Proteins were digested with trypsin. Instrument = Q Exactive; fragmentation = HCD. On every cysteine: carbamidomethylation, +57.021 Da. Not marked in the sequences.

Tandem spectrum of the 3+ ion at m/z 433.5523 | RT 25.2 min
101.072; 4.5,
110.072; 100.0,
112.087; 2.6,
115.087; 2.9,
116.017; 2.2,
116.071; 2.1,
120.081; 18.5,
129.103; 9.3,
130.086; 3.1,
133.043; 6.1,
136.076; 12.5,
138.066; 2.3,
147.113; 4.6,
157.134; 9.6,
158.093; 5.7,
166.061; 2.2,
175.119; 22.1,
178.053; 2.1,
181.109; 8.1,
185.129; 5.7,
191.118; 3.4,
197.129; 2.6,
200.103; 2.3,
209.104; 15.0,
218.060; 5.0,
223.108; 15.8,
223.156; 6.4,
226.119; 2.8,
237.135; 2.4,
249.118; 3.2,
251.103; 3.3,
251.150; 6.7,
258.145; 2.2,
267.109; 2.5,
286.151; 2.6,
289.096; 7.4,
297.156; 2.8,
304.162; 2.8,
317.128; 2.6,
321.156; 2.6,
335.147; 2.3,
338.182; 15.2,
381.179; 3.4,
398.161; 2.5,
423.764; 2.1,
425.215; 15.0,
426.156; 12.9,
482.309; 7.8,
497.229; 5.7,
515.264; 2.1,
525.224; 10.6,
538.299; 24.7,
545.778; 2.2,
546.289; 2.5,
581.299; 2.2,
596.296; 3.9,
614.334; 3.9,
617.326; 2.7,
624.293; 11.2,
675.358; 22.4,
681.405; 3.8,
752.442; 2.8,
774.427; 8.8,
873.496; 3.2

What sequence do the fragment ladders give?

Precursor m/z 433.5523, charge 3+, neutral mass 1297.635 Da.

The y series is read from the C-terminus and starts from water plus a proton (19.018):
y1 175.119: +156.101 = R
y2 338.182: +163.063 = Y
y3 425.215: +87.033 = S
y4 538.299: +113.084 = L/I
y5 675.358: +137.059 = H
y6 774.427: +99.069 = V
y7 873.496: +99.069 = V
Between the last y ion and the whole peptide (MH+): 425.15 = residues not identified by this step

From the N-terminus, the b series, with one proton (1.007) as its origin:
b2 209.104: +208.097 = a gap that could be A + H
b4 426.156: +217.052 = a gap that could be C(+57.02) + G
b5 525.224: +99.068 = V
b6 624.293: +99.069 = V

Reading, N- to C-terminus: (208.097 Da)(217.052 Da)VVHLSYR (unresolved stretches are given as masses). I and L are not distinguished.

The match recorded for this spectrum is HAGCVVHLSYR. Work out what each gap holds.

Gap 208.097 -> HA (208.096)
Gap 217.052 -> GC[Carbamidomethyl] (217.052)
The whole peptide comes to 1297.635 Da, against 1297.635 measured.

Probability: 99%
Assignments: 110.072 [H immonium], 112.087 [R-17 immonium], 133.043 [C(cam) immonium], 136.076 [Y immonium], 158.093 [y1-17], 175.119 [y1], 181.109 [a2], 209.104 [b2], 218.060 [GC internal], 223.108 [SY-28 internal], 223.156 [HL-28 internal], 237.135 [VH internal], 251.103 [SY internal], 251.150 [HL internal], 289.096 [AGC internal], 317.128 [GCV internal], 321.156 [y2-17], 338.182 [y2], 381.179 [b7(2+)], 398.161 [a4], 425.215 [y3], 426.156 [b4], 497.229 [a5], 525.224 [b5], 538.299 [y4], 545.778 [y9(2+)], 581.299 [y10(2+)], 596.296 [a6], 624.293 [b6], 675.358 [y5], 774.427 [y6], 873.496 [y7]